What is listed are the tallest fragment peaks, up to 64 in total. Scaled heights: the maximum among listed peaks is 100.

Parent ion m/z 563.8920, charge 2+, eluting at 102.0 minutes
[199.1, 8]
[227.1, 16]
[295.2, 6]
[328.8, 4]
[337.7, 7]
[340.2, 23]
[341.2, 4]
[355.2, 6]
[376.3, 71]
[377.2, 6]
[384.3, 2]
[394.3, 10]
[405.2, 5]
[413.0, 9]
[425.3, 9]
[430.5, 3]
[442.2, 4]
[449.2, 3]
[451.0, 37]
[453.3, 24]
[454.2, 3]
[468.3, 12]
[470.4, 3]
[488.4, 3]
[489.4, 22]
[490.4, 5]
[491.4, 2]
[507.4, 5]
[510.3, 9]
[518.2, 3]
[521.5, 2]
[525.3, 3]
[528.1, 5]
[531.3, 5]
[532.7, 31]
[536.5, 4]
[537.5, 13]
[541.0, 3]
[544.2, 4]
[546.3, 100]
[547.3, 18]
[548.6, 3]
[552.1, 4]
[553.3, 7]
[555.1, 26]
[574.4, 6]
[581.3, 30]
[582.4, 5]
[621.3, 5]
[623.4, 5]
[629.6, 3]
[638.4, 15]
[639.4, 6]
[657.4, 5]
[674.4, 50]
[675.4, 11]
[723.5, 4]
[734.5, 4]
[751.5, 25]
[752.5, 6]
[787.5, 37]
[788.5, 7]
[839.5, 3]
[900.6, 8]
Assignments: 376.3 = y(1) +K(tmt) | 489.4 = y(2) +L | 546.3 = y(3) +G | 674.4 = y(4) +Q | 337.7 = y(4)^2 | 787.5 = y(5) +L | 394.3 = y(5)^2 | 900.6 = y(6) +I | 451.0 = y(6)^2 | 507.4 = y(7)^2 +L | 227.1 = b(2) +IL | 340.2 = b(3) +I | 453.3 = b(4) +L | 581.3 = b(5) +Q | 638.4 = b(6) +G | 751.5 = b(7) +L | 657.4 = y(4)-NH3 | 621.3 = b(6)-NH3 | 734.5 = b(7)-NH3 | 199.1 = a(2) | 425.3 = a(4) | 553.3 = a(5) | 555.1 = prec-H2O^2 | 377.2 = y(1) iso1 | 454.2 = b(4) iso1 | 490.4 = y(2) iso1 | 547.3 = y(3) iso1 | 582.4 = b(5) iso1 | 639.4 = b(6) iso1 | 675.4 = y(4) iso1 | 752.5 = b(7) iso1 | 788.5 = y(5) iso1
Suggested sequence: ILILQGLK(tmt)
Probability: 99%
Competing matches: none found
Mods: a TMT 6/10/11-plex tag on K8; Protein match: WD repeat-containing protein 3 (WDR3, Q9UNX4); Species: Homo sapiens; Measured neutral mass: 1125.769 Da

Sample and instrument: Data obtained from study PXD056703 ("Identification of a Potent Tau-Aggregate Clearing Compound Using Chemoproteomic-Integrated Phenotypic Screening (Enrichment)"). Sample origin: Homo sapiens. Experimental condition: strain: SH-SY5Y; material: cell lysate; extract: streptavidin enrichment of probe-labelled proteins. The proteins underwent trypsin digestion. MS instrument: Orbitrap Fusion Lumos | fragmentation: CID. MS2 resolution: low (0.5 m/z tolerance).